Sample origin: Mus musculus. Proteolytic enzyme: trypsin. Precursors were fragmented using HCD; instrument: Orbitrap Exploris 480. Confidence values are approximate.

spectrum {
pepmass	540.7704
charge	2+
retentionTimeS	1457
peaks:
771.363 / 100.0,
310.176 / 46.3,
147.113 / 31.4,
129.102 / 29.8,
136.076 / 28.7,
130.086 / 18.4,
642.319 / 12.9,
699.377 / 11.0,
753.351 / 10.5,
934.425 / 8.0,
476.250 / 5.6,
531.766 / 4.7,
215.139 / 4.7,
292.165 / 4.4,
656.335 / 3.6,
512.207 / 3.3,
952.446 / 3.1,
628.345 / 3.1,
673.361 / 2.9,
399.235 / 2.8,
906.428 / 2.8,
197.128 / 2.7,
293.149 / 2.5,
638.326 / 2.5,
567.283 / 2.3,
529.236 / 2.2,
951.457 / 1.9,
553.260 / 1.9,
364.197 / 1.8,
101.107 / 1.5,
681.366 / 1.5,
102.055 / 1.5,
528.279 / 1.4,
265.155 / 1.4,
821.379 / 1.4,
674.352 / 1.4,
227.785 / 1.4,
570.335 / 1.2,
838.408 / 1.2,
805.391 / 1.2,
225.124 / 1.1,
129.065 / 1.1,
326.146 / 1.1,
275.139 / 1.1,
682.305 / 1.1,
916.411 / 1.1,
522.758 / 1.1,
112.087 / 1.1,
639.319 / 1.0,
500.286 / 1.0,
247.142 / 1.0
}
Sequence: EIREGADYK (very strong)
Formula: C46H73N13O17; Monoisotopic mass: 1079.5247 Da; Mass error: +1.4 ppm; Matched intensity: 86%; Protein match: Titin (Ttn, A2ASS6); Protein positions: 16854-16862; Precursor neutral mass: 1079.526 Da; Order not fixed by the main ion series: none
Fragment assignments:
- K immonium, 101.107
- a1+, 102.055
- R-NH3 immonium, 112.087
- internal-GA, 129.065
- y1-H2O+, 129.102
- y1-NH3+, 130.086
- Y immonium, 136.076
- y1+, 147.113
- a2+, 215.139
- b2-H2O+, 225.124
- y2-H2O+, 292.165
- b5++, 293.149
- y2+, 310.176
- b3+, 399.235
- y8++, 476.250
- a4+, 500.286
- b4+, 528.279
- parent-H2O++, 531.766
- y5+, 553.260
- b5-H2O+, 567.283
- a6+, 628.345
- b6-H2O+, 638.326
- b6-NH3+, 639.319
- b6+, 656.335
- y6+, 682.305
- b7-H2O+, 753.351
- b7+, 771.363
- y7-NH3+, 821.379
- y7+, 838.408
- a8+, 906.428
- b8-H2O+, 916.411
- b8+, 934.425